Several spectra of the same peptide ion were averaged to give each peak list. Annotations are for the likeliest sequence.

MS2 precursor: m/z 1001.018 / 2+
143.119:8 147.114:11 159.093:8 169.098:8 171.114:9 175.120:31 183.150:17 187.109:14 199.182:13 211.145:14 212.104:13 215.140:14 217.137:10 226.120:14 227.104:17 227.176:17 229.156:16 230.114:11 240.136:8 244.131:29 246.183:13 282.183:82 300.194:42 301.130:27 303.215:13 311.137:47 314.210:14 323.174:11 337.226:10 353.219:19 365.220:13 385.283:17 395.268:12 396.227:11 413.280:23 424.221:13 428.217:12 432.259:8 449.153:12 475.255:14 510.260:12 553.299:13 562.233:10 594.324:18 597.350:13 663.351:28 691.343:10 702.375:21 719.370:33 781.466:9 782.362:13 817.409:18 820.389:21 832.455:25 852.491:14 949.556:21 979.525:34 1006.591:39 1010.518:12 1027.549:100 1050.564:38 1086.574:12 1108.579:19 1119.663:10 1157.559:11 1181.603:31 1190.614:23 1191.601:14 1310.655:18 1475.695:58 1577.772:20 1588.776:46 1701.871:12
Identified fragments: 175.120 [y1 +R], 303.215 [y2 +K], 432.259 [y3 +E], 719.370 [y6 +SAE], 832.455 [y7 +L], 979.525 [y8 +F], 1050.564 [y9 +A], 311.137 [b3 +Q(-17.03)AQ], 424.221 [b4 +I], 691.343 [b7-H2O], 820.389 [b8-H2O], 396.227 [a4]
Hits:
- Q(-17.03)AQIN(+0.98)GLEIAFLSAEEKR (0.99)
Elemental formula: C88H141N23O30; Calculated monoisotopic mass: 2000.0215 Da; Intensity explained: 19%

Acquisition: Derived from Escherichia coli. Fragmentation | HCD.